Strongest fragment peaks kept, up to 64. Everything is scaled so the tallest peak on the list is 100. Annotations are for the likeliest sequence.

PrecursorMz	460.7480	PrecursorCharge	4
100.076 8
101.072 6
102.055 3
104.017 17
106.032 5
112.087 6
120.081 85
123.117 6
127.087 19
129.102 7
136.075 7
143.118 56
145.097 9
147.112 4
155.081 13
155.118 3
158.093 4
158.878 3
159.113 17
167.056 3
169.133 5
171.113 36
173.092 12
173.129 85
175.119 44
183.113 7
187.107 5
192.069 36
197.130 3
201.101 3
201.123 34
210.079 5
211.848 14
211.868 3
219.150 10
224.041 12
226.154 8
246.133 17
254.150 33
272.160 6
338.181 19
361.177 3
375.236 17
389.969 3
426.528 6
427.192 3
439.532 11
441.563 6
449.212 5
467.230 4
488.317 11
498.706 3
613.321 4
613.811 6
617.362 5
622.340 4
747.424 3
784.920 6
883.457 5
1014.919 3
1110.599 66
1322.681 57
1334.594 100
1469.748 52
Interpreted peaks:
m/z 102.06: immonium E
m/z 112.09: immonium R-NH3
m/z 120.08: immonium F
m/z 143.12: a2
m/z 145.10: internal AT-CO
m/z 155.08: internal AT-H2O
m/z 158.09: y1-NH3
m/z 171.11: b2
m/z 173.09: internal AT
m/z 173.13: internal TV-CO
m/z 175.12: y1
m/z 183.11: internal TV-H2O
m/z 201.12: internal TV
m/z 254.15: b3-H2O
m/z 272.16: b3
m/z 375.24: y3
m/z 441.56: y11(3+)
m/z 488.32: y4
m/z 613.32: y10(2+)
m/z 617.36: y5
m/z 784.92: y13(2+)
m/z 883.46: y7
m/z 1110.60: y9
m/z 1322.68: y11
m/z 1469.75: y12
Potential peptides:
1) VATVFPDARHEEISIR (high, 99%)
Modified residues: none
Calculated monoisotopic mass: 1838.9639 Da
Intensity explained: 62%
Cleavages seen: 11 of 15
Source protein: Cell shape-determining protein Mbl (mbl, P39751)
Measured neutral mass: 1838.963 Da

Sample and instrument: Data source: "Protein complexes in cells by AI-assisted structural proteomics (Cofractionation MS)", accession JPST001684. Species sampled: Bacillus subtilis subsp. subtilis str. 168. The sample was digested using trypsin. Mass spectrometer used: Q Exactive.